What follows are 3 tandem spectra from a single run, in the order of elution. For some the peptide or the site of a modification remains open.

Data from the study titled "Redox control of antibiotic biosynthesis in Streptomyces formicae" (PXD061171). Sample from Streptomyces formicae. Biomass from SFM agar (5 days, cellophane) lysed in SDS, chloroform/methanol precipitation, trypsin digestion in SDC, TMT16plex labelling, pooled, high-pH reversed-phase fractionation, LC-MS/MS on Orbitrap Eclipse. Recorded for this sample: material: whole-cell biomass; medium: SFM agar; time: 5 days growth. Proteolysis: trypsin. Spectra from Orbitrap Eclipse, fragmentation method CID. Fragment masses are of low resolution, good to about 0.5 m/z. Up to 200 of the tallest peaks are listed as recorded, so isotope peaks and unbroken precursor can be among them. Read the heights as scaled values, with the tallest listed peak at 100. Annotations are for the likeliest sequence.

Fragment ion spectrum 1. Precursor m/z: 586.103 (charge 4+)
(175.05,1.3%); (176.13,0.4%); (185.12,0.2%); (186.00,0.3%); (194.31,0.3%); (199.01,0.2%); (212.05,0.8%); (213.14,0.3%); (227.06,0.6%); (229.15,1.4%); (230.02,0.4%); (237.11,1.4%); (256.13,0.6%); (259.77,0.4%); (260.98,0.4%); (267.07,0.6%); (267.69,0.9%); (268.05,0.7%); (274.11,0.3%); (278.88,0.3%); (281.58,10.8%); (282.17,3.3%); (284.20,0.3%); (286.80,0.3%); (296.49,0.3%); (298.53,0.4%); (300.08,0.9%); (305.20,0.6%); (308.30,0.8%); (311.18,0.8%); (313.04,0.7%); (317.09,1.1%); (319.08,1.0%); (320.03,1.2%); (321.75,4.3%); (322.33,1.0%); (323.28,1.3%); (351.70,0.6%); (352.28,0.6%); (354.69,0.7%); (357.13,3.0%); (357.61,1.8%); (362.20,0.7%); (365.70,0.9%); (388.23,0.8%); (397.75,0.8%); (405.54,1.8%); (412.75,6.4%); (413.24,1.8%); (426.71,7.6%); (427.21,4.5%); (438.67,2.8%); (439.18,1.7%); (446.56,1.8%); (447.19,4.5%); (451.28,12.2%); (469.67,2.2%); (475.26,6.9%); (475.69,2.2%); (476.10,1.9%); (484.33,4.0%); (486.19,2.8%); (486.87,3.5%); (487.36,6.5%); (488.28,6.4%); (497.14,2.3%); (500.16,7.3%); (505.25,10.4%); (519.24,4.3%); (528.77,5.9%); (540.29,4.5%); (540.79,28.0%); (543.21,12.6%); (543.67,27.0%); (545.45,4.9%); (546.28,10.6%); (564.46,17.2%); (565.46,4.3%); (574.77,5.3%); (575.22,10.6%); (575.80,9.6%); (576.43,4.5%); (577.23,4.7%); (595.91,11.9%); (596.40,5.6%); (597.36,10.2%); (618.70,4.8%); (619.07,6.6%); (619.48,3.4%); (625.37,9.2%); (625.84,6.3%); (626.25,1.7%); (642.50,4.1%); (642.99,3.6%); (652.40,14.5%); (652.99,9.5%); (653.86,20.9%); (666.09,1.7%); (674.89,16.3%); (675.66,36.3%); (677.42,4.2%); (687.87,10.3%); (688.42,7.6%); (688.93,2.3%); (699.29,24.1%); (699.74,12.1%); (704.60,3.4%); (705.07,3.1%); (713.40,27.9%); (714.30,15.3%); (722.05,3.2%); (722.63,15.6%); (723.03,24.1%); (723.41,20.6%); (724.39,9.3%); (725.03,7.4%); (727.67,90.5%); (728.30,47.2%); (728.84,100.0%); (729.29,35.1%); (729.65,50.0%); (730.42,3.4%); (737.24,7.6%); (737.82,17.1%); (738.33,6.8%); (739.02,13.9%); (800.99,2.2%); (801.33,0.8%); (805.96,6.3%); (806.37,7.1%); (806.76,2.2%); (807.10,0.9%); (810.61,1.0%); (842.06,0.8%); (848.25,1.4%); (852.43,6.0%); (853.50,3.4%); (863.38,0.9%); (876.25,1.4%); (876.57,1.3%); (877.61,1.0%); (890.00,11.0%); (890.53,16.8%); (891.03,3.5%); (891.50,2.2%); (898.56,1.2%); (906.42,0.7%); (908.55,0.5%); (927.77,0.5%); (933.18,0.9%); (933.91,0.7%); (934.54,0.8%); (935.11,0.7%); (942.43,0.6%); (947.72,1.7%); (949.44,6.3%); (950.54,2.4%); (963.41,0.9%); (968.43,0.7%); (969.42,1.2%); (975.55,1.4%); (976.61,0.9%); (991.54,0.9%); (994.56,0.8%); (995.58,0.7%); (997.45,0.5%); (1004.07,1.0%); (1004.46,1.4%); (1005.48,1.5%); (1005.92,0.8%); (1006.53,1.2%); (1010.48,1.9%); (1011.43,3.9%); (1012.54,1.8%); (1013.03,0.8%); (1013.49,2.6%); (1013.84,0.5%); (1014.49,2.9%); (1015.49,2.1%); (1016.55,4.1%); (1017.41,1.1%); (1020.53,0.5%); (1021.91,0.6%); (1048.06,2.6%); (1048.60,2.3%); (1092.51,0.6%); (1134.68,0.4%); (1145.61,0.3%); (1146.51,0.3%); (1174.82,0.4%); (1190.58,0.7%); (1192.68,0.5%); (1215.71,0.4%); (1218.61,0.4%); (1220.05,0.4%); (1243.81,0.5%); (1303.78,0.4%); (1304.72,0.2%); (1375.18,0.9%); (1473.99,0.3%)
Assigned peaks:
y5: 487.36
y7: 713.40
y10^2+: 519.24
y12^2+: 625.37
y13^2+: 674.89
y17^2+: 890.00
b2^2+: 281.58
b7^2+: 546.28
b8^2+: 595.91
b9^2+: 652.40
b10^2+: 687.87
b12^3+: 543.67
b17^3+: 699.29
b18^3+: 723.03
y8-17: 852.43
b11-18^2+: 727.67
y11^2+ or b13^3+: 575.80
y7 isotope: 714.30
y8-17 isotope: 853.50
Suggested sequence: (+304.21)-TRPAYVVVLAPRPEAVAAR with an M+1 precursor (confidence 0.99)
Theoretical neutral mass: 2339.3762 Da

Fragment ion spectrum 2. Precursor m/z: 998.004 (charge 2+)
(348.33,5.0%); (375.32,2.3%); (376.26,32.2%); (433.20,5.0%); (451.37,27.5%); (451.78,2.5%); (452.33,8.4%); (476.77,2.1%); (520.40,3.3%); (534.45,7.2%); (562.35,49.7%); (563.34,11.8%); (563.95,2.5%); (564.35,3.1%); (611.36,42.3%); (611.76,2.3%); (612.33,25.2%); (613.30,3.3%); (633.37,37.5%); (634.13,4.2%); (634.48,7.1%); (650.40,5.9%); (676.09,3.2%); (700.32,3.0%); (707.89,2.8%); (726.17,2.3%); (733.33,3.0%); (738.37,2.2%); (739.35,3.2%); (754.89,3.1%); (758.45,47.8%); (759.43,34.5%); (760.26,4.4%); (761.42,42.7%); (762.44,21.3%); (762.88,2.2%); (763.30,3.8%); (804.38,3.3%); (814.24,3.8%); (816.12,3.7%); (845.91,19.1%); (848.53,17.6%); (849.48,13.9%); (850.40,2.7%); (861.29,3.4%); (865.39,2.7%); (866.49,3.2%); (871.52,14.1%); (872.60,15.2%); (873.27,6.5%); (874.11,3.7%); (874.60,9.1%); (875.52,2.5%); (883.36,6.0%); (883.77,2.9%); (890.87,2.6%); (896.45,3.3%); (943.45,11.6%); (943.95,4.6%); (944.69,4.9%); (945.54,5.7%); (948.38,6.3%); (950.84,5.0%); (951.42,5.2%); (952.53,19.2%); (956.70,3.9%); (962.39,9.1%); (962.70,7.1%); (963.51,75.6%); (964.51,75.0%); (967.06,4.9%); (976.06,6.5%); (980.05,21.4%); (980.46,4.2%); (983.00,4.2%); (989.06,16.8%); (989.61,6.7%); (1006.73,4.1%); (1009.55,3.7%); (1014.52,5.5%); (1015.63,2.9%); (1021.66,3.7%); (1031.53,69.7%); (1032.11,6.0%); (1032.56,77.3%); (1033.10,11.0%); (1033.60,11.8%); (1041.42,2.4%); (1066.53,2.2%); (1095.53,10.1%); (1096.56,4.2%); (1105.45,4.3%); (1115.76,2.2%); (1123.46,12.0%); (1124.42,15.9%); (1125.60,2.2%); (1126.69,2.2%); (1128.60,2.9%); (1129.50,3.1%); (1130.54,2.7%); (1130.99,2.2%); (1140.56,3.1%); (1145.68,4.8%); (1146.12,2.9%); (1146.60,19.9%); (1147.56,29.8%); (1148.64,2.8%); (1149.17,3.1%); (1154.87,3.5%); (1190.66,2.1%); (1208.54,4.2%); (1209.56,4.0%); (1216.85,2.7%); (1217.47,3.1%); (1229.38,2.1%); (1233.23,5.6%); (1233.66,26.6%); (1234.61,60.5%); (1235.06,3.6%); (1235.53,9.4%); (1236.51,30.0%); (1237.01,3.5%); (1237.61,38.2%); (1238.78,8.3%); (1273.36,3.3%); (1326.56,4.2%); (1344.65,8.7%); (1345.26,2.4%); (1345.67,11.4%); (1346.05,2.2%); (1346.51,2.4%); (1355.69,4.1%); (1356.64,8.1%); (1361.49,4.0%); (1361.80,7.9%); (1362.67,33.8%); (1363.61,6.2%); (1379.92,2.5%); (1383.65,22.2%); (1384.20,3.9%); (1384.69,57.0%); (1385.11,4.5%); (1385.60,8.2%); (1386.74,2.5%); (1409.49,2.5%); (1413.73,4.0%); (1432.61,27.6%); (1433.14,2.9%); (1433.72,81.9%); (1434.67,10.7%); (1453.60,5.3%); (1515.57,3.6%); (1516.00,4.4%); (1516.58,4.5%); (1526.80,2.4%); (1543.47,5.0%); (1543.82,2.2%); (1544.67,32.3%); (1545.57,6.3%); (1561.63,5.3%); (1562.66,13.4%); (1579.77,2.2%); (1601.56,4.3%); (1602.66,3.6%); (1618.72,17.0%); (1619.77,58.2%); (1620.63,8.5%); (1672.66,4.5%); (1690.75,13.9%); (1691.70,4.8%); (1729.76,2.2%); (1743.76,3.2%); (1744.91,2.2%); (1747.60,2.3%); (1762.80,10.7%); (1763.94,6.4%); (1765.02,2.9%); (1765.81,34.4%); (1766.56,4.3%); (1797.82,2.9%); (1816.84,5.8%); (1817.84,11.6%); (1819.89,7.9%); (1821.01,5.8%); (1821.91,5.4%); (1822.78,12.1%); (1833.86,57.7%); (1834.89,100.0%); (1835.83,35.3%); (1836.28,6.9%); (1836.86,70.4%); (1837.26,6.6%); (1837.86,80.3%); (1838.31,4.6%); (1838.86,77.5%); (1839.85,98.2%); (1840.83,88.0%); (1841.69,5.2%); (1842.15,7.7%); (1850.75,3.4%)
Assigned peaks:
y1: 451.37
y2: 611.36
y3: 758.45
y4: 871.52
y5: 1031.53
y6: 1146.60
y7: 1233.66
y9: 1432.61
y11: 1618.72
b1: 376.26
b3: 562.35
b4: 633.37
b5: 761.42
b6: 848.53
b7: 963.51
b8: 1123.46
b9: 1236.51
b10: 1383.65
y5-17: 1014.52
y6-18: 1128.60
y8-17: 1344.65
b7-18: 945.54
a1: 348.33
a8: 1095.53
b3 isotope: 563.34
b5 isotope: 762.44
y5-17 isotope: 1015.63
Suggested sequence: (+304.21)-AGEAQSDC(+57.02)LFC(+57.02)K(+304.21) with an M+1 precursor (confidence 0.99)
Theoretical neutral mass: 1992.9894 Da | Protein: Bis(5'-nucleosyl)-tetraphosphatase (Asymmetrical) (KY5_2664c, A0A291Q7T6)

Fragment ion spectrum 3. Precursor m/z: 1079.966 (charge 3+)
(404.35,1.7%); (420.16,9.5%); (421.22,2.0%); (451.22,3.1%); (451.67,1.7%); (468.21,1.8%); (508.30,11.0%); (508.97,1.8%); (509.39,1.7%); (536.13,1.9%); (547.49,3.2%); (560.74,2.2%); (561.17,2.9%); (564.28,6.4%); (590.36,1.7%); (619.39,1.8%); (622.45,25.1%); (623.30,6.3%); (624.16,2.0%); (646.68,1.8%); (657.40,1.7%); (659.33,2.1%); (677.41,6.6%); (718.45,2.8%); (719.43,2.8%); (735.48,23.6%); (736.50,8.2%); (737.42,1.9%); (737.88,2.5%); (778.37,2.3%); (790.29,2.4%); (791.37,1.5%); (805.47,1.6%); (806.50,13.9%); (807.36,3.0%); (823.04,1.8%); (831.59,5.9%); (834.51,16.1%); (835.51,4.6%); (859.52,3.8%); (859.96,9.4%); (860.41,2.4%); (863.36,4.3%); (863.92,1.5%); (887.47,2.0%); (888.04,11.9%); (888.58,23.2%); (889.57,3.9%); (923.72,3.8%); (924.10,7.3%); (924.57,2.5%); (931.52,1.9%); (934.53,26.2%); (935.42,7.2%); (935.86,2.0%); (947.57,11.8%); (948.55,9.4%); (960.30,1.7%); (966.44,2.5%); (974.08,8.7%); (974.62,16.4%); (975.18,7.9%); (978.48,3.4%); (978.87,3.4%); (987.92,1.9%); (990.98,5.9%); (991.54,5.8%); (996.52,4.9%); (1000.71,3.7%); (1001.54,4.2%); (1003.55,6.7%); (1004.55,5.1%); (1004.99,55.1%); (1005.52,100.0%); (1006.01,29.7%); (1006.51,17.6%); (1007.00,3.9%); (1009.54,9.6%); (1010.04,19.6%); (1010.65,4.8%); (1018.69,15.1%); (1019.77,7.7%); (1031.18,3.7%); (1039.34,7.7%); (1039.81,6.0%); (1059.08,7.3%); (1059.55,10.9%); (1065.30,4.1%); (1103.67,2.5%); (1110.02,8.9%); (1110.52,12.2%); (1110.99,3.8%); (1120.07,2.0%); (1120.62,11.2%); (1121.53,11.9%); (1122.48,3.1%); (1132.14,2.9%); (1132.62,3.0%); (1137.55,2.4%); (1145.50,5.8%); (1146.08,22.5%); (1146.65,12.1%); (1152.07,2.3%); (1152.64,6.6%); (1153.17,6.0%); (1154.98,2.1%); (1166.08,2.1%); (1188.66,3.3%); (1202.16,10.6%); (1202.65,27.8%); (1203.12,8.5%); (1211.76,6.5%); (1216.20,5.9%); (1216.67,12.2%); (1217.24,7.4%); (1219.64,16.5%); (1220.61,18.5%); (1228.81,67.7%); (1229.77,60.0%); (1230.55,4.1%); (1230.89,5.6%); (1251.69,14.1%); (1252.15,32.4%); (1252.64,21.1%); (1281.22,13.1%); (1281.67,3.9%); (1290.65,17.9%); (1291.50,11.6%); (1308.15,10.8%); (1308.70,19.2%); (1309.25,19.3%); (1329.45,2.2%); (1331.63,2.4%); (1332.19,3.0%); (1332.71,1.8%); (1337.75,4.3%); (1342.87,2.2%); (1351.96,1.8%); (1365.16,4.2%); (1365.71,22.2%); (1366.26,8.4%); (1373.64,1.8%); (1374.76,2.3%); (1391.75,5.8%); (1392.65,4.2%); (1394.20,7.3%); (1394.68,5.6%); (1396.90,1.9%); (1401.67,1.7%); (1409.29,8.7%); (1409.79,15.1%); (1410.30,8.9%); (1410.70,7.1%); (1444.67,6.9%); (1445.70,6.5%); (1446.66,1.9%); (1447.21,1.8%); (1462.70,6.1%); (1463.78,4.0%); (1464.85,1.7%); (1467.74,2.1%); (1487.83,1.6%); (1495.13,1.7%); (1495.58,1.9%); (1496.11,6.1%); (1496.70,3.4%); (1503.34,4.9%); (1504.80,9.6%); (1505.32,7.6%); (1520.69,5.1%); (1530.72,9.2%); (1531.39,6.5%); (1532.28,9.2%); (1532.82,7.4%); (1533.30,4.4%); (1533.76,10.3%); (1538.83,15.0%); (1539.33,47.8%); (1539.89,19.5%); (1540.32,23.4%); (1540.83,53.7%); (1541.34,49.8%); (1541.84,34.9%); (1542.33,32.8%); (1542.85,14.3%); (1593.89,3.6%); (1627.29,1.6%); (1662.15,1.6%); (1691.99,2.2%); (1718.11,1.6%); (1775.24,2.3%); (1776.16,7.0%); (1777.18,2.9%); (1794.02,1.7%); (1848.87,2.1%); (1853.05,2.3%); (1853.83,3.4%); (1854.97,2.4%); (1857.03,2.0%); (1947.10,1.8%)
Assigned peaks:
y1: 451.22
y2: 508.30
y8: 1132.62
y11^2+: 859.96
y12: 1776.16
y12^2+: 888.58
y13^2+: 924.10
y14^2+: 974.62
y15^2+: 1010.04
y16^2+: 1059.55
y19^2+: 1216.67
y20^2+: 1281.22
y21^2+: 1337.75
y23^2+: 1409.79
b1: 420.16
b3: 564.28
b4: 677.41
b5: 806.50
b6: 863.36
b7: 934.53
b8: 1120.62
b9: 1219.64
b10: 1290.65
b11: 1391.75
b12: 1462.70
b15^2+: 1005.52
b17^2+: 1110.52
b18^2+: 1146.08
b19^2+: 1202.16
b20^2+: 1252.15
b21^2+: 1308.70
b22^2+: 1365.71
b4-18: 659.33
b1 isotope: 421.22
b5 isotope: 807.36
b7 isotope: 935.42
b10 isotope: 1291.50
b11 isotope: 1392.65
b12 isotope: 1463.78
y12 isotope: 1777.18
Suggested sequence: (+304.21)-DGSIEGAWVATAGGK(+304.21)PLALVIN(+0.98)GK(+304.21) (confidence 0.65); alternatively (+304.21)-DGSIEGAWVATAGGK(+304.21)PLALVINGK(+304.21) with an M+1 precursor (confidence 0.25)
Protein: Putative membrane protein (KY5_4427c, A0A291QDB9)